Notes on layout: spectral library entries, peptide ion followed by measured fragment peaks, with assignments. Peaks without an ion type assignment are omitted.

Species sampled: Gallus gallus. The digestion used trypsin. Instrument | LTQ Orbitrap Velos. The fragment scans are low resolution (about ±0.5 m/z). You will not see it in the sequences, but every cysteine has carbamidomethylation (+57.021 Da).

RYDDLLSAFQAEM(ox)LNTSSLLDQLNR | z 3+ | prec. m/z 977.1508
mz 530.4 intensity 42.82 <y_4>
mz 550.4 intensity 20.67 <b_4>
mz 645.4 intensity 100.00 <y_5>
mz 646.4 intensity 18.48 <y_5 13C>
mz 758.6 intensity 90.77 <y_6>
mz 759.7 intensity 19.48 <y_6 13C>
mz 776.5 intensity 56.84 <b_6>
mz 777.6 intensity 21.69 <b_6 13C>
mz 871.7 intensity 33.15 <y_7>
mz 872.8 intensity 14.77 <y_7 13C>
mz 934.5 intensity 69.38 <b_8>
mz 941.6 intensity 26.73 <y_8-NH3>
mz 1021.2 intensity 22.83 <b_18-H2O++>
mz 1030.3 intensity 17.83 <b_18++>
mz 1045.7 intensity 48.14 <y_9>
mz 1143.6 intensity 94.53 <b_20++>
mz 1147.0 intensity 33.59 <y_10>
mz 1209.9 intensity 19.15 <b_10>
mz 1210.9 intensity 15.19 <b_10 13C>
mz 1260.9 intensity 37.92 <y_11>
mz 1264.9 intensity 42.97 <b_22++>
mz 1378.3 intensity 19.34 <b_24++ or y_24-H2O++>
Confidence: 99%

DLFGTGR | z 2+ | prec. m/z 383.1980
mz 201.1 intensity 54.74 <a_2>
mz 229.1 intensity 50.39 <b_2>
mz 269.1 intensity 9.91 <y_5++>
mz 333.3 intensity 3.20 <y_3>
mz 358.1 intensity 2.73 <b_3-H2O>
mz 390.2 intensity 51.32 <y_4>
mz 391.2 intensity 4.86 <y_4 13C>
mz 519.3 intensity 8.23 <y_5-H2O>
mz 537.3 intensity 100.00 <y_5>
mz 538.3 intensity 14.39 <y_5 13C>
Confidence: 99%

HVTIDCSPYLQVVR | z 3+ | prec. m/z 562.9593
mz 274.2 intensity 6.54 <y_2>
mz 373.2 intensity 10.16 <y_3>
mz 407.4 intensity 8.04 <b_7++>
mz 437.8 intensity 100.00 <y_7++>
mz 455.7 intensity 10.62 <b_8++>
mz 481.3 intensity 20.16 <y_8++>
mz 501.4 intensity 24.13 <y_4>
mz 614.5 intensity 20.53 <y_5>
mz 707.5 intensity 28.83 <b_12++>
mz 726.3 intensity 12.47 <b_6>
mz 757.0 intensity 22.45 <b_13++>
mz 777.5 intensity 8.96 <y_6>
mz 795.4 intensity 9.75 <b_7-H2O>
mz 813.5 intensity 46.13 <b_7>
mz 814.5 intensity 6.43 <b_7 13C>
mz 874.7 intensity 48.12 <y_7>
mz 875.6 intensity 9.18 <y_7 13C>
Confidence: 99%